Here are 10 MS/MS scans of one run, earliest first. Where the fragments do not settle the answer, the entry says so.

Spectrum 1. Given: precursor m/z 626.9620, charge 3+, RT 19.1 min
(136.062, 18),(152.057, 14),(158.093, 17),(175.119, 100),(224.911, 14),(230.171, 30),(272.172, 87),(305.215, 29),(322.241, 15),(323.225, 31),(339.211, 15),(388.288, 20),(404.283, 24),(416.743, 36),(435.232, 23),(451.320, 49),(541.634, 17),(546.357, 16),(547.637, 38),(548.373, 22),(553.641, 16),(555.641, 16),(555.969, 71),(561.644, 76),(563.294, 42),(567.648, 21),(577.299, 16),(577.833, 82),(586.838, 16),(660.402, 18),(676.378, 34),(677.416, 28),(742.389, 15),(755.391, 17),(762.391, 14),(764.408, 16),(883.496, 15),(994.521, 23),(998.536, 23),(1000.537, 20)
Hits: {"[+304.2071]-S[+79.9663]RS[+79.9663]HDRIPYQR": 0.99}
Molecular formula: C67[13C]7H122N24[15N]2O27P2
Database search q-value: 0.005
Annotated peaks:
* 175.119 = y1
* 563.294 = y4
* 416.743 = y6++
* 676.378 = y5
* 305.215 = cleaved tag
* 158.093 = y1-NH3
* 577.299 = y9-H3PO4++

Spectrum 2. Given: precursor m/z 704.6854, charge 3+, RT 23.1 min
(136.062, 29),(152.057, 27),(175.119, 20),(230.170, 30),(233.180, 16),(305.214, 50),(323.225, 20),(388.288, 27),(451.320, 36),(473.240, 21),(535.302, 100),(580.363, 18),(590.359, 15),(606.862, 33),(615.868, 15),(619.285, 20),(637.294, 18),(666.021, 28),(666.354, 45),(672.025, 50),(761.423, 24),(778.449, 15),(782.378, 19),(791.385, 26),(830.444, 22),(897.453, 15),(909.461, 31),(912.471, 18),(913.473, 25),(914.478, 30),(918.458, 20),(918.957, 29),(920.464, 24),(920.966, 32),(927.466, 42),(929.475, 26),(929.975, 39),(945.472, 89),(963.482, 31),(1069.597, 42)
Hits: {"[+304.2071]-GNRES[+79.9663]DGFREEK[+304.2071]": 0.90}
Molecular formula: C73[13C]14H141N22[15N]4O32P
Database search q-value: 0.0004
Annotated peaks:
* 535.302 = y6++
* 945.472 = b6-H3PO4
* 305.214 = cleaved tag
* 672.025 = precursor-H3PO4+++
* 1069.597 = y6
* 451.320 = y1
* 761.423 = b4
* 830.444 = b5-H3PO4
* 473.240 = b6-H3PO4++
* 782.378 = b11-H3PO4++
* 580.363 = y2

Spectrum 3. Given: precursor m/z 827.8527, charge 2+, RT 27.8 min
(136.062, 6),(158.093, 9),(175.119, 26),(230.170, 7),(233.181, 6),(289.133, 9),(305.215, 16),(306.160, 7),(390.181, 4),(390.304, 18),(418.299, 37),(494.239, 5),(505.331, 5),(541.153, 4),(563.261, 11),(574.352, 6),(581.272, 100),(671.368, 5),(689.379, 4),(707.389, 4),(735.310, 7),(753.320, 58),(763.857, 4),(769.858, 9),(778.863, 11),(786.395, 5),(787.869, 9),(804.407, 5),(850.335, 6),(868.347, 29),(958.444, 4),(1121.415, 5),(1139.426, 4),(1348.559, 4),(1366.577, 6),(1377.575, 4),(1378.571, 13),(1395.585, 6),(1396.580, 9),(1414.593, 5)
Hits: {"[+304.2071]-LSS[+79.9663]DDGDSSTMR": 0.98}
Molecular formula: C55[13C]7H105N16[15N]2O30PS
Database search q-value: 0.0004
Annotated peaks:
* 581.272 = y5
* 753.320 = y7
* 418.299 = b1
* 868.347 = y8
* 175.119 = y1
* 390.304 = a1
* 305.215 = cleaved tag
* 778.863 = precursor-H3PO4++
* 563.261 = y5-H2O
* 158.093 = y1-NH3
* 289.133 = y2-NH3
* 306.160 = y2
* 735.310 = y7-H2O
* 850.335 = y8-H2O
* 574.352 = b3-H3PO4
* 494.239 = y4
* 505.331 = b2
* 804.407 = b5-H3PO4
* 390.181 = y3-NH3
* 1139.426 = y11-H3PO4
* 689.379 = b4-H3PO4

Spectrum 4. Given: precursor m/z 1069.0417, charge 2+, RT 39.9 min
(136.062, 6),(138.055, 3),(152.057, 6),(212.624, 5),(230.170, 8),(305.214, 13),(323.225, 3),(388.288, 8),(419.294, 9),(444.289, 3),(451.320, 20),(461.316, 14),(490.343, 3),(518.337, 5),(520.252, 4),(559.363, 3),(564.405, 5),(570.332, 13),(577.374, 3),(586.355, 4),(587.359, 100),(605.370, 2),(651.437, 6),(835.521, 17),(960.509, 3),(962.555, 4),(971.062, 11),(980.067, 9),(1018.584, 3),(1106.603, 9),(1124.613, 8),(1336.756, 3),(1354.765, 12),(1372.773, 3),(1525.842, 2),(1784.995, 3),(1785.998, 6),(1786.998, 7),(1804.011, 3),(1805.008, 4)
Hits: {"[+304.2071]-RGS[+79.9663]PPAAGGS[+79.9663]PSSLK[+304.2071]": 0.90, "[+304.2071]-RGS[+79.9663]PPAAGGSPS[+79.9663]SLK[+304.2071]": 0.10}
Localization is not certain.
Molecular formula: C73[13C]14H149N21[15N]4O32P2
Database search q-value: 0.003
Annotated peaks for the leading candidate:
* 587.359 = b3-H3PO4
* 451.320 = y1
* 835.521 = y5
* 461.316 = b1
* 305.214 = cleaved tag
* 1354.765 = y12-H3PO4
* 651.437 = y3
* 564.405 = y2
* 518.337 = b2
* 490.343 = a2
* 1018.584 = y8-H3PO4

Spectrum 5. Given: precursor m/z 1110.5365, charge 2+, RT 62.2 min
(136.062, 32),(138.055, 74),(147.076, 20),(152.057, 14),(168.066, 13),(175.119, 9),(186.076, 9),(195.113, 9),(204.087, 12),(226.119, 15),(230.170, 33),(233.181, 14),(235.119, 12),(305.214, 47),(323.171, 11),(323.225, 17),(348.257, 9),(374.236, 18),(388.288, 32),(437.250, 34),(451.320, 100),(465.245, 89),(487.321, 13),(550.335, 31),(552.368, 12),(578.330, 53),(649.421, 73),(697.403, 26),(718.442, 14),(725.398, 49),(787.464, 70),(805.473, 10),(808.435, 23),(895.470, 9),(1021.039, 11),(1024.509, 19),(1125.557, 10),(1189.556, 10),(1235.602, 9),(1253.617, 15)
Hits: {"[+304.2071]-C[+57.0215]IFM[+15.9949]SETQSS[+79.9663]PTK[+304.2071]": 0.95}
Molecular formula: C79[13C]14H153N18[15N]4O33PS2
Annotated peaks:
* 451.320 = y1
* 465.245 = b1
* 649.421 = y3
* 578.330 = b2
* 725.398 = b3
* 305.214 = cleaved tag
* 437.250 = a1
* 550.335 = a2
* 697.403 = a3
* 808.435 = b4-CH4SO
* 1024.509 = b6-CH4SO
* 1253.617 = b8-CH4SO
* 718.442 = y4-H3PO4
* 552.368 = y2
* 1189.556 = b7
* 805.473 = y5-H3PO4
* 1125.557 = b7-CH4SO
* 895.470 = b5-CH4SO

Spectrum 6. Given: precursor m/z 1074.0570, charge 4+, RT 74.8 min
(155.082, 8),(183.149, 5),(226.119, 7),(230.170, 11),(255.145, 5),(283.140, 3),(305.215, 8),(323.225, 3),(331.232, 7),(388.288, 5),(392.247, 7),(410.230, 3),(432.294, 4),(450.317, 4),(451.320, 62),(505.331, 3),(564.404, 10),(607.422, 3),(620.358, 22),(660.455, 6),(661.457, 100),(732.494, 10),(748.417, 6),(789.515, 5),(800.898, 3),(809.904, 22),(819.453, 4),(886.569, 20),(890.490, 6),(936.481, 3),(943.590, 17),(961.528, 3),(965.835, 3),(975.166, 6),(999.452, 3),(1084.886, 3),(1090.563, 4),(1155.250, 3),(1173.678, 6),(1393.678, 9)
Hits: {"[+304.2071]-SLDGAAAAESTDRS[+79.9663]PRPTSAPAIAQSQVTEGPGAPIK[+304.2071]": 0.95}
Molecular formula: C167[13C]14H301N48[15N]4O65P
Annotated peaks:
* 661.457 = y3
* 451.320 = y1
* 809.904 = b14-H3PO4++
* 620.358 = b3
* 886.569 = y6
* 943.590 = y7
* 732.494 = y4
* 564.404 = y2
* 1393.678 = b12
* 305.215 = cleaved tag
* 155.082 = int(GP)
* 392.247 = b1
* 226.119 = int(PGA)
* 331.232 = y3++
* 890.490 = b7
* 748.417 = b5
* 1173.678 = y9
* 789.515 = y5
* 819.453 = b6
* 1090.563 = b9
* 961.528 = b8
* 505.331 = b2
* 283.140 = int(GPGA)
* 936.481 = b16-H3PO4++

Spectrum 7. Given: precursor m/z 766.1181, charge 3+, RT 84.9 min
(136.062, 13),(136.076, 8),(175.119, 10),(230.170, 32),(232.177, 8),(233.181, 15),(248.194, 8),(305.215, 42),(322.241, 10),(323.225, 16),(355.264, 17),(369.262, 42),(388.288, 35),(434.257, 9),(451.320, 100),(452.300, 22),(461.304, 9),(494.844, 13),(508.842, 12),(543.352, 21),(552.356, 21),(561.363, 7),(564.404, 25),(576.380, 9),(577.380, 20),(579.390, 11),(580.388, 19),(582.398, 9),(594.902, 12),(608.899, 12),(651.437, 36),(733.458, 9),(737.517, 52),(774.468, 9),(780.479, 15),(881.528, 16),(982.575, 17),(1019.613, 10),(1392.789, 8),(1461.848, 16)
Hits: {"[+304.2071]-K[+304.2071]PS[+79.9663]ISITTESLK[+304.2071]": 0.90, "[+304.2071]-K[+304.2071]PSIS[+79.9663]ITTESLK[+304.2071]": 0.10}
Localization is not certain.
Molecular formula: C81[13C]21H178N17[15N]6O32P
Annotated peaks for the leading candidate:
* 451.320 = y1
* 737.517 = b1
* 305.215 = cleaved tag
* 369.262 = b1++
* 651.437 = y3
* 564.404 = y2
* 452.300 = b3-H3PO4++
* 552.356 = b5-H3PO4++
* 982.575 = y6
* 1461.848 = y11-H3PO4
* 881.528 = y5
* 780.479 = y4
* 508.842 = b4-H3PO4++
* 608.899 = b6-H3PO4++
* 733.458 = precursor-H3PO4+++
* 774.468 = b9-H3PO4++

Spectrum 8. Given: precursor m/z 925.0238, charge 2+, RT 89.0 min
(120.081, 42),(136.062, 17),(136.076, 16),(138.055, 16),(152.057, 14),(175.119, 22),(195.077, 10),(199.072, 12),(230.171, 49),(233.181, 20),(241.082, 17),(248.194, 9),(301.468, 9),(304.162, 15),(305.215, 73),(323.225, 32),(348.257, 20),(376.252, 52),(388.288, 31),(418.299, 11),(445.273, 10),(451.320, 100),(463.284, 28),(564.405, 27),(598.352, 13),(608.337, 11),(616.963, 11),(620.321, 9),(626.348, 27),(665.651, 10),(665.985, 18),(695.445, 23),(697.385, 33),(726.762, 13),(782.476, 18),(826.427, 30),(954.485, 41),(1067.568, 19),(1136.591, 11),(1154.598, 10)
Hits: {"[+304.2071]-ASYAEQLSMLK[+304.2071]": 0.99}
Molecular formula: C70[13C]14H139N15[15N]4O24S
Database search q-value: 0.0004
Annotated peaks:
* 451.320 = y1
* 305.215 = cleaved tag
* 376.252 = b1
* 954.485 = b6
* 697.385 = b4
* 826.427 = b5
* 463.284 = b2
* 564.405 = y2
* 626.348 = b3
* 695.445 = y3
* 348.257 = a1
* 1067.568 = b7
* 782.476 = y4
* 136.076 = Y immonium
* 598.352 = a3
* 1136.591 = b8-H2O
* 608.337 = b3-H2O
* 1154.598 = b8
* 445.273 = b2-H2O

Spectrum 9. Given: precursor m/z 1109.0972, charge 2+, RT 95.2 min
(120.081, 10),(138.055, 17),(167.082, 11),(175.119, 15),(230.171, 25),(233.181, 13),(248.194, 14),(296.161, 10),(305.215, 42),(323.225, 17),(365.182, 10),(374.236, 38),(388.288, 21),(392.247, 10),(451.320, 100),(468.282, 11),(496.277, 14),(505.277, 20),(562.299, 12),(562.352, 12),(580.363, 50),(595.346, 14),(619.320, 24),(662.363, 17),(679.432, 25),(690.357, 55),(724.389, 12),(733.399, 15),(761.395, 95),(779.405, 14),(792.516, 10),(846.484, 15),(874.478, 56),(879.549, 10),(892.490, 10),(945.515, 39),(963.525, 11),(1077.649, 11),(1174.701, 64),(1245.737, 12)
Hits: {"[+304.2071]-S[+79.9663]MGGAAIAPPTSLVEK[+304.2071]": 0.99}
Molecular formula: C82[13C]14H164N19[15N]4O31PS
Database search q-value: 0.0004
Annotated peaks:
* 451.320 = y1
* 761.395 = b6-H3PO4
* 1174.701 = y8
* 874.478 = b7-H3PO4
* 690.357 = b5-H3PO4
* 580.363 = y2
* 305.215 = cleaved tag
* 945.515 = b8-H3PO4
* 679.432 = y3
* 619.320 = b4-H3PO4
* 505.277 = b2-H3PO4
* 595.346 = int(PPTSLV)
* 496.277 = int(PPTSL)
* 1245.737 = y9
* 562.299 = b3-H3PO4
* 562.352 = y2-H2O
* 1077.649 = y7
* 879.549 = y5
* 792.516 = y4
* 296.161 = int(PPT)

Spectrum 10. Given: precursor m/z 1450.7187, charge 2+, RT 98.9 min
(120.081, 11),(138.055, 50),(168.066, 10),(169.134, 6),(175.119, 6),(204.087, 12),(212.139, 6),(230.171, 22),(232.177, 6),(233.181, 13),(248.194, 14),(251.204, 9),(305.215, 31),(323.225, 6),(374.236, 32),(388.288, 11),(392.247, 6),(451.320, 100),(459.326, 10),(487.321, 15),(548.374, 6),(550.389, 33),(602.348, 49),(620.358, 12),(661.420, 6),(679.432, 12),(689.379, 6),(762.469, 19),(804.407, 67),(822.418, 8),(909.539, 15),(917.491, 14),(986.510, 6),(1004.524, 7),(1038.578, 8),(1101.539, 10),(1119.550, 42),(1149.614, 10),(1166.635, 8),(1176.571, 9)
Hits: {"[+304.2071]-S[+79.9663]LDSDLSDGPVTVQEFM[+15.9949]EVK[+304.2071]": 0.80, "[+304.2071]-SLDS[+79.9663]DLSDGPVTVQEFM[+15.9949]EVK[+304.2071]": 0.15}
Localization is not certain.
Annotated peaks for the leading candidate:
* 451.320 = y1
* 804.407 = b5-H3PO4
* 602.348 = b3-H3PO4
* 1119.550 = b8-H3PO4
* 550.389 = y2
* 305.215 = cleaved tag
* 762.469 = y4-CH4SO
* 487.321 = b2-H3PO4
* 909.539 = y5-CH4SO
* 917.491 = b6-H3PO4
* 679.432 = y3
* 120.081 = F immonium
* 1176.571 = b9-H3PO4
* 1038.578 = y6-CH4SO
* 1166.635 = y7-CH4SO
* 1004.524 = b7-H3PO4
* 689.379 = b4-H3PO4
* 661.420 = y3-H2O

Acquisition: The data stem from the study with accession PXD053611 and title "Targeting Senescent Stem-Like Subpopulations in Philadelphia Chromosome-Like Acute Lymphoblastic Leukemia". Sample source (organism): Mus musculus. The sample: run type: fraction series; material: leukemia cells from xenograft; health: CRLF2-rearranged Ph-like B-cell acute lymphoblastic leukemia; treatment: ruxolitinib in vivo; extract: TiO2 phosphopeptide enrichment; mixed channels: ruxolitinib 0, 3, 7, 28, 56 days in two xenograft models; fraction: 11. For digestion, trypsin was used. Which instrument and fragmentation? Q Exactive HF and HCD.